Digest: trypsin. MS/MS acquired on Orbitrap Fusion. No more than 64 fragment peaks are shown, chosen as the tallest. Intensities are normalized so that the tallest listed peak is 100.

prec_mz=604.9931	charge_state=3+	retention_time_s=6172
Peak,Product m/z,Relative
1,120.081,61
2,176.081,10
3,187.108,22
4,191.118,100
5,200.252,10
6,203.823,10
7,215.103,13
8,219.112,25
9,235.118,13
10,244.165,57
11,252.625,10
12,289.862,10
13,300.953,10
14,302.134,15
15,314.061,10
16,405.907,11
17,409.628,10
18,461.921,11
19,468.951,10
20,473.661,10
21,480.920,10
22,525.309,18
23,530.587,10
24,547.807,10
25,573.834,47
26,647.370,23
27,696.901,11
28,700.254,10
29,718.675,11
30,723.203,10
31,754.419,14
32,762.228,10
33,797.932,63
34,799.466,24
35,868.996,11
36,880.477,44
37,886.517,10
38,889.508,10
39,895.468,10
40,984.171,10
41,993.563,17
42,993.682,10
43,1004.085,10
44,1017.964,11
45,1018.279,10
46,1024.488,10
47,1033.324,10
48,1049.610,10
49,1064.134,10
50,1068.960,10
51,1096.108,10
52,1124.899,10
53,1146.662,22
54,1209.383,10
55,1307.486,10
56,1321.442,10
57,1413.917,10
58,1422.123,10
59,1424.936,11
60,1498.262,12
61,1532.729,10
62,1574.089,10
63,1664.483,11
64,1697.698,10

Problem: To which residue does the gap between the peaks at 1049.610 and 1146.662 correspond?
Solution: Observed difference: 97.052. Matching residue: proline (P). Residue mass: 97.053.

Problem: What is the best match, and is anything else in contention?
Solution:
#1 AFSDVFPHLVAATNVPK	99%

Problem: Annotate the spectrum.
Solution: imm F 120.081, internal DV-CO 187.108, a2 191.118, internal DV 215.103, b2 219.112, internal PH 235.118, y2 244.165, internal SDV 302.134, y10++ 525.309, y11++ 573.834, y12++ 647.370, y13++ 696.901, y14++ 754.419, y15++ 797.932, y8 799.466, y10 1049.610, y11 1146.662

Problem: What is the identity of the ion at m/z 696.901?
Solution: The signal at m/z 696.901 is annotated y13++: the last 13 residues (VFPHLVAATNVPK), charge 2+.

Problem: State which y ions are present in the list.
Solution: y2, y8, y10, y11, y12, y13, y14 and y15.

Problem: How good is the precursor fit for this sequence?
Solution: Theoretical m/z 604.9929; mass error +0.2 ppm.